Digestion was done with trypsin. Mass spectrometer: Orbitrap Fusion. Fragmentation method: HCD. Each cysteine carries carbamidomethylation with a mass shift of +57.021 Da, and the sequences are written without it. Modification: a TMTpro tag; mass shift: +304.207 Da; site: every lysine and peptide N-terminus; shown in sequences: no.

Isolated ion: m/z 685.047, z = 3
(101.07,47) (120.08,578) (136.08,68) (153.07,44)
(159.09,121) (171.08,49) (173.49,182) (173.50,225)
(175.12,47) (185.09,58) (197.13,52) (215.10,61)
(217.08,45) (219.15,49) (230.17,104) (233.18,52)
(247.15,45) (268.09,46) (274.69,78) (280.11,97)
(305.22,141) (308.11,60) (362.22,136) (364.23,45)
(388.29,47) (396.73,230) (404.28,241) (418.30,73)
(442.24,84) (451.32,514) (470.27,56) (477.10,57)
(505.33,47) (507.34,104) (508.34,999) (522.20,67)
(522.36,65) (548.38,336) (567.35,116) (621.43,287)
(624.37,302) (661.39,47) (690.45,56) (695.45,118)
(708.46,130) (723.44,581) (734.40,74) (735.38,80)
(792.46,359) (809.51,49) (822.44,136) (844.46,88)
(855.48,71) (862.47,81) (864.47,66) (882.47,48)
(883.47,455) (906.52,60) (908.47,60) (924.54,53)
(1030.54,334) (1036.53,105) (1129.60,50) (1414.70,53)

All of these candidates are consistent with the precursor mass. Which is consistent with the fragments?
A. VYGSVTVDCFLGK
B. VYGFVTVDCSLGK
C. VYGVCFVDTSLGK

Answer: C (VYGVCFVDTSLGK). Per candidate, the matched b and y ions number 6 for A, 7 for B and 13 for C.

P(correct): 99%
Ions assigned:
y2 508.34
b4 723.44
imm(F) 120.08
y1 451.32
b5 883.47
b6 1030.54
b3 624.37
y3 621.43
b1 404.28
tag ion 305.22
y4 708.46
a4 695.45
b2 567.35
internal-CF-CO 280.11
a5 855.48
imm(Y) 136.08
internal-CFVD 522.20
internal-VD 215.10
internal-CF 308.11
y6-H2O 906.52
y4-H2O 690.45
y6 924.54
b10-H2O 1414.70
b7 1129.60
internal-FV-CO 219.15
y5 809.51
internal-FV 247.15
internal-DT 217.08